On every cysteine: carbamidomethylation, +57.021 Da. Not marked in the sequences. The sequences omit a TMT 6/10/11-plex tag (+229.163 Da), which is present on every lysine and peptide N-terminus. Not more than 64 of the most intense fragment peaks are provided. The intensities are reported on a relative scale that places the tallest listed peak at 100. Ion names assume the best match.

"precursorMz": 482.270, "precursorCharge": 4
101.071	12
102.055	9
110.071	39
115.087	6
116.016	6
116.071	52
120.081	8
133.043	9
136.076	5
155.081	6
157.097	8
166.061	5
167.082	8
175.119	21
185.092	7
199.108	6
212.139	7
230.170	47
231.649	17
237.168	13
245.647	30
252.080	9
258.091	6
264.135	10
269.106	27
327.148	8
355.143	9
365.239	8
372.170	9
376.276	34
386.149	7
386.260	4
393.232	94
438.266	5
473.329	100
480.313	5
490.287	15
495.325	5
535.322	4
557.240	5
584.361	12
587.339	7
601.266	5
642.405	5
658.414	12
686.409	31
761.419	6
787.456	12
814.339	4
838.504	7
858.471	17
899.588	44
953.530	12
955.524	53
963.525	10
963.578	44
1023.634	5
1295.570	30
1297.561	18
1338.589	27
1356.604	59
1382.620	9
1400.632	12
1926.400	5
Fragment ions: 376.28 = y(1); 473.33 = y(2); 237.17 = y(2)++; 761.42 = y(4); 858.47 = y(5); 955.52 = y(6); 393.23 = b(1); 490.29 = b(2); 587.34 = b(3); 686.41 = b(4); 787.46 = b(5); 584.36 = y(3)-NH3; 953.53 = b(7)-H2O; 365.24 = a(1); 658.41 = a(4); 355.14 = int(PPC); 386.15 = int(PCQ); 101.07 = Q immonium; 133.04 = C(cam) immonium; 136.08 = Y immonium; 230.17 = tag ion
Matches:
* YPPVTPSPPCQPK - confident
Elemental formula: C83[13C]8H142N18[15N]2O23S
Calculated mass: 1925.0487 Da
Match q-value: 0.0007
Measured neutral mass: 1925.051 Da

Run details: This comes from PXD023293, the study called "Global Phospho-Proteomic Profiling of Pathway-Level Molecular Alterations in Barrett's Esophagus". The sample was taken from Homo sapiens. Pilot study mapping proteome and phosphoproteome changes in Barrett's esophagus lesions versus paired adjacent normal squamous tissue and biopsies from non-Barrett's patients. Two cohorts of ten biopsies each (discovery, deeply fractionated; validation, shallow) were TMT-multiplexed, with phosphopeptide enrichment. Recorded for this sample: material: esophageal biopsy; multiplexed: Barrett's esophagus, paired adjacent normal and non-Barrett's control biopsies. Cleavage enzyme: trypsin. The data come from Q Exactive HF-X. Fragment m/z values are singly charged equivalents where a charge could be assigned, and as recorded otherwise.